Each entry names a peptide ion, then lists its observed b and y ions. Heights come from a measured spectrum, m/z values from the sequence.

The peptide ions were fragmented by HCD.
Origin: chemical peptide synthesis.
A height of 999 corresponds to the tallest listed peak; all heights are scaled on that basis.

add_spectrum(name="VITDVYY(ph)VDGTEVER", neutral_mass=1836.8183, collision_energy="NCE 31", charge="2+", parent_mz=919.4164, mz=[175.119, 213.160, 304.162, 314.207, 429.234, 532.273, 633.320, 690.342, 705.303, 805.369, 904.437, 1310.530, 1409.599, 1625.673], h=[270, 549, 80, 80, 140, 110, 110, 949, 260, 909, 639, 999, 140, 250], assignment=["y1", "b2", "y2", "b3", "b4", "y4", "y5", "y6", "y11 2+", "y7", "y8", "y10", "y11", "y13"])

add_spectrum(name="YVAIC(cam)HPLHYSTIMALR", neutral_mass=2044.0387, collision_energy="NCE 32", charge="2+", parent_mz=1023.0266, mz=[175.119, 263.139, 288.203, 334.176, 359.240, 447.260, 490.281, 546.276, 603.365, 607.291, 651.355, 704.412, 719.885, 744.350, 791.444, 799.900, 841.403, 843.910, 856.442, 891.961, 941.495, 954.487, 1091.546, 1204.651, 1254.609, 1301.703, 1438.762, 1598.793, 1782.914], h=[140, 210, 20, 320, 30, 70, 50, 50, 20, 30, 80, 30, 130, 190, 100, 110, 20, 20, 80, 200, 30, 260, 230, 100, 30, 999, 180, 160, 30], assignment=["y1", "b2", "y2", "b3", "y3", "b4", "y4", "b9 2+", "y5", "b5", "y11 2+", "y6", "y12 2+", "b6", "y7", "y13 2+", "b7", "b14 2+", "y14 2+", "y15 2+", "y16 2+", "b8", "b9", "y10", "b10", "y11", "y12", "y13", "y15"])

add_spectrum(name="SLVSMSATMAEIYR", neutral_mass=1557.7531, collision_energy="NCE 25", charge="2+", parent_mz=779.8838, mz=[175.119, 201.123, 300.192, 338.182, 387.224, 451.266, 518.264, 580.309, 586.776, 605.296, 630.292, 651.346, 676.333, 679.826, 777.381, 782.387, 883.434, 908.422, 954.471, 1041.503, 1108.501, 1172.544, 1259.576, 1358.644], h=[60, 609, 270, 150, 150, 90, 40, 140, 40, 50, 30, 270, 40, 90, 60, 270, 549, 20, 420, 959, 20, 330, 999, 150], assignment=["y1", "b2", "b3", "y2", "b4", "y3", "b5", "y4", "y10 2+", "b6", "y11 2+", "y5", "b7", "y12 2+", "b8", "y6", "y7", "b9", "y8", "y9", "b11", "y10", "y11", "y12"])

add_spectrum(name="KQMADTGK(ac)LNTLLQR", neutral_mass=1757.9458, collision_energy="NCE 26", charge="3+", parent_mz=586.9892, mz=[175.119, 303.178, 388.201, 416.262, 429.264, 451.724, 459.238, 508.266, 514.317, 529.346, 565.287, 574.265, 593.351, 615.811, 630.393, 675.313, 732.334, 744.436, 857.520, 902.440, 1015.524, 1129.567], h=[130, 140, 30, 460, 20, 360, 30, 100, 20, 400, 30, 80, 20, 250, 420, 80, 120, 999, 529, 779, 200, 50], assignment=["y1", "y2", "b3", "y3", "y7 2+", "b8 2+", "b4", "b9 2+", "y8 2+", "y4", "b10 2+", "b5", "y10 2+", "b11 2+", "y5", "b6", "b7", "y6", "y7", "b8", "b9", "b10"])

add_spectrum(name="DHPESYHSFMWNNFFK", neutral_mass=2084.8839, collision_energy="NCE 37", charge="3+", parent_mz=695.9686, mz=[147.113, 253.093, 294.181, 350.146, 433.675, 441.250, 477.191, 479.188, 555.293, 566.221, 616.245, 669.336, 729.284, 855.415, 986.455, 1133.524, 1220.556, 1357.615], h=[160, 999, 140, 20, 40, 60, 70, 30, 30, 30, 20, 60, 40, 80, 80, 40, 50, 40], assignment=["y1", "b2", "y2", "b3", "b7 2+", "y3", "b8 2+", "b4", "y4", "b5", "b10 2+", "y5", "b6", "y6", "y7", "y8", "y9", "y10"])